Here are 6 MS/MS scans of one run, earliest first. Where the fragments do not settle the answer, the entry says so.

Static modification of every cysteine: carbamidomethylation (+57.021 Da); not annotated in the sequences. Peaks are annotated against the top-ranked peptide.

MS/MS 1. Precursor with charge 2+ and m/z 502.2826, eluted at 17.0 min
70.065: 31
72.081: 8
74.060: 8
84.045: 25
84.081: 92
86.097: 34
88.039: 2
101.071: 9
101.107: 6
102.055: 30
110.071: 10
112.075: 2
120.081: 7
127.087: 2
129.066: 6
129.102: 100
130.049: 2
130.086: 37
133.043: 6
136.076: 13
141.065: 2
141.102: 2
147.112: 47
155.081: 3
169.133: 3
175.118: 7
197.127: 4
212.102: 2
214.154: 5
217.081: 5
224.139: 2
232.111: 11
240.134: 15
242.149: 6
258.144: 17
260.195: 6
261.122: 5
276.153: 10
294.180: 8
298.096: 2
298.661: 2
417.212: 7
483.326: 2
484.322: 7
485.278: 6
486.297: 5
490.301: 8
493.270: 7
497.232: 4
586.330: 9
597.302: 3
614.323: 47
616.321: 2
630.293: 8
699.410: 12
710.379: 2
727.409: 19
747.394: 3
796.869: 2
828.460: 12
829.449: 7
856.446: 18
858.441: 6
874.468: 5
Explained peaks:
- 147.112: y1
- 294.180: y2
- 490.301: y4
- 747.394: y6
- 710.379: b6
- 129.102: y1-H2O
- 130.086: y1-NH3
- 858.441: y7-NH3
- 240.134: b2-NH3
- 497.232: b4-NH3
- 101.107: a1
- 493.270: precursor-H2O^2
- 70.065: imm P
- 72.081: imm V
- 84.045: imm E-H2O
- 84.081: imm K-NH3
- 101.071: imm Q
- 102.055: imm E
- 120.081: imm F
Ranked matches:
#1 KQEQPVFK	0.60

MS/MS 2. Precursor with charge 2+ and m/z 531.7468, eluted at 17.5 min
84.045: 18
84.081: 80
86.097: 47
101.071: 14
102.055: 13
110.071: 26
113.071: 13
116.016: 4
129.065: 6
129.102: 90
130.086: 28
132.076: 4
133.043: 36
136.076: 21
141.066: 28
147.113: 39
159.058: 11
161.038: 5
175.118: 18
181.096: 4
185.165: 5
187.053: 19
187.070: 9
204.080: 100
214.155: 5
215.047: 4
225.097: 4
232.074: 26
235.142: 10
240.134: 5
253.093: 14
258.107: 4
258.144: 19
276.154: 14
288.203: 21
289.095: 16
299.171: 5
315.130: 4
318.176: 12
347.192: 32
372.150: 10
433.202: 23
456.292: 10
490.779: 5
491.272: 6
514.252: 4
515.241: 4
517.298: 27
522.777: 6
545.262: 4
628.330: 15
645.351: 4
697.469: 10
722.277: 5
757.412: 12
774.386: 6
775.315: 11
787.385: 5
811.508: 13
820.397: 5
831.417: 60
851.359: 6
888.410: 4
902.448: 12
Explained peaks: -
Ranked matches: none found

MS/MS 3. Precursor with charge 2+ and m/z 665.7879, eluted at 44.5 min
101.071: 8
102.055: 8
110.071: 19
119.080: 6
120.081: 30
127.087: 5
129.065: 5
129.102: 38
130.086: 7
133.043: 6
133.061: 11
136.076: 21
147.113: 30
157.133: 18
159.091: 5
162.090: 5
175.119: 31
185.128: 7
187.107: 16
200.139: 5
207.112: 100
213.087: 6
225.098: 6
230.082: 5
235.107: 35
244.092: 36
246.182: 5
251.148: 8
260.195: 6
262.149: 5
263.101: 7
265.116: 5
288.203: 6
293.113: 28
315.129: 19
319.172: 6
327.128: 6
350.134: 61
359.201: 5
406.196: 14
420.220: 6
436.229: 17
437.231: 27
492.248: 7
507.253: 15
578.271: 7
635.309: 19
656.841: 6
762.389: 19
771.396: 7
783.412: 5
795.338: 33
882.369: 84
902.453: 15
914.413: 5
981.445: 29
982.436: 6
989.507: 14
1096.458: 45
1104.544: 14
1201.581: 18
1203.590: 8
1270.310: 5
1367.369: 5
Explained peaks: -
Ranked matches: no confident match

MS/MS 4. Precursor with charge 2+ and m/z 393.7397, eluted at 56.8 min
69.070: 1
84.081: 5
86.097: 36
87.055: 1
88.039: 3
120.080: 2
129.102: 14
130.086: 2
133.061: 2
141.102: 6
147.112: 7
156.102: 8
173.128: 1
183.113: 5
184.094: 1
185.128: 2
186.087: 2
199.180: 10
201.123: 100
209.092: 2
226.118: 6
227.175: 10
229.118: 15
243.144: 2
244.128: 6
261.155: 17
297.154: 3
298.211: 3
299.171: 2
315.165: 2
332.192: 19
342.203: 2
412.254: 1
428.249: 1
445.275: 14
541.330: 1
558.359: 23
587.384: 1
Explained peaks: -
Ranked matches: no confident match

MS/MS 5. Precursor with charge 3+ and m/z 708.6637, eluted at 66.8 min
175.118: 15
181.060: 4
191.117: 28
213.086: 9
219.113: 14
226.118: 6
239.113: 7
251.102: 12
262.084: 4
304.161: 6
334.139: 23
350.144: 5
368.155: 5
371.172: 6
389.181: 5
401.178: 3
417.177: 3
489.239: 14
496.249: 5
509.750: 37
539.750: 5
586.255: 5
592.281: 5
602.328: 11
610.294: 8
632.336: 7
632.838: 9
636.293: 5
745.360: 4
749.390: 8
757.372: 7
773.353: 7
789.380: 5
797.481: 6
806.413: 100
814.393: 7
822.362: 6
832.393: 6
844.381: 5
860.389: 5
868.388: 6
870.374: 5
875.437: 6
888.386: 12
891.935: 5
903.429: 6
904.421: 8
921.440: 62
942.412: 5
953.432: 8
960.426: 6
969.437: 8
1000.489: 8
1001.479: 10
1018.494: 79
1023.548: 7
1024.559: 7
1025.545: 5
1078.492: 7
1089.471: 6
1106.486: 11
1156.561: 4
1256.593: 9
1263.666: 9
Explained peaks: -
Ranked matches: no peptide assigned

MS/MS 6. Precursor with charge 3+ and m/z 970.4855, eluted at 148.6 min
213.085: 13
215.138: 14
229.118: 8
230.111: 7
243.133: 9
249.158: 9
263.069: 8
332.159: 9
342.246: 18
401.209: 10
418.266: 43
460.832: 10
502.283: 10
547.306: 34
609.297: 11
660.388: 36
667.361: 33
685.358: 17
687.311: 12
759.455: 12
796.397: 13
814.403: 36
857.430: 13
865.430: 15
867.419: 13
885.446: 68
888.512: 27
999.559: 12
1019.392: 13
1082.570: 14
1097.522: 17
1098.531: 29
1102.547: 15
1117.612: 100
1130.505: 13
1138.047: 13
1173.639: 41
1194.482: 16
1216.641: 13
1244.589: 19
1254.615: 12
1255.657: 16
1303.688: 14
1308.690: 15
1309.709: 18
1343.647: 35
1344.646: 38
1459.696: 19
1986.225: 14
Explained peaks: -
Ranked matches: not identified

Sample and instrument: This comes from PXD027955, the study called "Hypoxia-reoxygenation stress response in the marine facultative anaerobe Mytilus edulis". Biological source: Mytilus edulis. Recorded for this sample: material: digestive gland mitochondria; extract: phosphoprotein enrichment; treatment: normoxic control. The digesting enzyme was trypsin. Measured on Q Exactive.